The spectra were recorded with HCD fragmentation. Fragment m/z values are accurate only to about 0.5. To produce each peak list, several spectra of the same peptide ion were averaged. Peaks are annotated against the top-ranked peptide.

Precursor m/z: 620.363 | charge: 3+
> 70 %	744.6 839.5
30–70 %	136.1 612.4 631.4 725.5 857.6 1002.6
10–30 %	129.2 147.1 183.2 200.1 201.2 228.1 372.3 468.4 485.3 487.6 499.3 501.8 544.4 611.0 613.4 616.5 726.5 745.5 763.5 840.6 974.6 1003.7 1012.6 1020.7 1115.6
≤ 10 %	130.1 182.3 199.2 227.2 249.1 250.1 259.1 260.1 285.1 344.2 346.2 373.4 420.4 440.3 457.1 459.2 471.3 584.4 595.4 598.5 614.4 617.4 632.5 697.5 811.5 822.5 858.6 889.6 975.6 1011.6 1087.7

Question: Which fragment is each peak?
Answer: 147.1 y1 +K, 260.1 y2 +I, 544.4 y5 +GNL, 631.4 y6 +S, 744.6 y7 +L, 857.6 y8 +I, 1020.7 y9 +Y, 499.3 b4, 612.4 b5 +L, 725.5 b6 +L, 839.5 b7 +N, 1002.6 b8 +Y, 1115.6 b9 +I, 129.2 y1-H2O, 595.4 b5-NH3, 822.5 b7-NH3, 372.3 a3, 471.3 a4, 584.4 a5, 697.5 a6, 811.5 a7, 1087.7 a9, 501.8 b8++ or y9-H2O++, 136.1 Imm-Y, 632.5 y6 isotope, 745.5 y7 isotope, 840.6 b7 isotope, 858.6 y8 isotope, 1003.7 b8 isotope

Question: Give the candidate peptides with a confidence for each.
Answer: DRQVLLNYILSGNLIK [confident]